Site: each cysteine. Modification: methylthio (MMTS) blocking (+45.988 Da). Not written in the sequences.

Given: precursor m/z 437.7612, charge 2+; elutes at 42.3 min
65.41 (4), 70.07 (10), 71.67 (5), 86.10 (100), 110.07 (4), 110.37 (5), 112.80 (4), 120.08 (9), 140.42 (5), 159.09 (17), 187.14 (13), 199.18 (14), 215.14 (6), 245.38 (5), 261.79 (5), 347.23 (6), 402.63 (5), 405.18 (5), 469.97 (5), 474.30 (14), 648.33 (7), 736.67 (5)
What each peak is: 474.30 is y4 | 215.14 is b2 +IT | 187.14 is a2 | 86.10 is immonium L/I | 159.09 is immonium W
Peptide matches:
* ITWSVIR: highly likely, 85%
Chemical formula: C41H67N11O10; Calculated mass: 873.5072 Da; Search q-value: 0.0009; Protein: H(+)-transporting two-sector ATPase (LOC103507511, A0A1S3CY29); Neutral mass: 873.508 Da; Residues the ladder does not order: I1-T2, S4-R7

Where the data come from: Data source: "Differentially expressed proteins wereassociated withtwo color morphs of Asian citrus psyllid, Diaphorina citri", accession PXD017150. This sample is of Diaphorina citri origin. The study compares protein profiles of blue and non-blue (gray and yellow) color morphs of the Asian citrus psyllid, which differ in flight capacity and in how efficiently they transmit the Huanglongbing-associated bacterium. It also asks how infection with that bacterium changes the abundance of immunity-related proteins in each morph. The protease used was trypsin. Instrument = Q Exactive.